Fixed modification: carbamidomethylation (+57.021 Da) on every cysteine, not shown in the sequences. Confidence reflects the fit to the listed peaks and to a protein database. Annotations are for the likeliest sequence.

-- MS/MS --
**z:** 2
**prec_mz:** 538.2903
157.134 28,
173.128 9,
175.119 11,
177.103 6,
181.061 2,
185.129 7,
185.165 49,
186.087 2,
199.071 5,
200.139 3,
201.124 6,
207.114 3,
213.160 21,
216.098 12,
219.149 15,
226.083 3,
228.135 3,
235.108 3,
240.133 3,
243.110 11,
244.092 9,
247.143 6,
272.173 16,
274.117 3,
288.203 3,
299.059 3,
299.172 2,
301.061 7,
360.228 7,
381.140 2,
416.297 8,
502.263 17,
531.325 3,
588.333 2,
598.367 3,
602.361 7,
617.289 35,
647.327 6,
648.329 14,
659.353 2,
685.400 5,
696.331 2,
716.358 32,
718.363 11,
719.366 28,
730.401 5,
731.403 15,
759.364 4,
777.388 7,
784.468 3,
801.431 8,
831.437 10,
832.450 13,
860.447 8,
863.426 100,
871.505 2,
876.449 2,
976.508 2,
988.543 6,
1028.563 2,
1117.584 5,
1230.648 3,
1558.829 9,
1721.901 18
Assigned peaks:
m/z 175.119: y1 +R
m/z 272.173: y2 +P
m/z 502.263: y4 +TE
m/z 617.289: y5 +D
m/z 716.358: y6 +V
m/z 863.426: y7 +F
m/z 976.508: y8 +I
m/z 213.160: b2 +VI
m/z 360.228: b3 +F
m/z 185.165: a2
m/z 219.149: FV-28 internal
m/z 247.143: FV internal
Call: VIFVDTEPR
Probability: 99%
Mods: none | Formula: C49H78N12O15 | Calculated monoisotopic mass: 1074.5710 Da | Mass error: -4.6 ppm | Intensity explained: 47% | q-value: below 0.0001 | Species: Verticillium dahliae | Precursor neutral mass: 1074.566 Da

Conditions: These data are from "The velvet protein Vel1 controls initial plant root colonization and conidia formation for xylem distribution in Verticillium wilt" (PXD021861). Taxon: Verticillium dahliae JR2. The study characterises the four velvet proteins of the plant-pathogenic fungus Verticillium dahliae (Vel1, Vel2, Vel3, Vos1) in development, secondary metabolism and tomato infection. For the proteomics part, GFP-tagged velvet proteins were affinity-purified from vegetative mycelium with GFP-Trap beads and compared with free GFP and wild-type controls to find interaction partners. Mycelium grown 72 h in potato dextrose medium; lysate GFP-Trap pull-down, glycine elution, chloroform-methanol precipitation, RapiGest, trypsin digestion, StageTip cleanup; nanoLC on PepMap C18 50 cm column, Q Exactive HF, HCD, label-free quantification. The sample: strain: JR2; material: mycelium; medium: potato dextrose medium; time: 72 h growth; extract: GFP-Trap affinity pull-down. The protease used was trypsin. The instrument was Q Exactive HF. Fragment m/z values are singly charged equivalents where a charge could be assigned, and as recorded otherwise.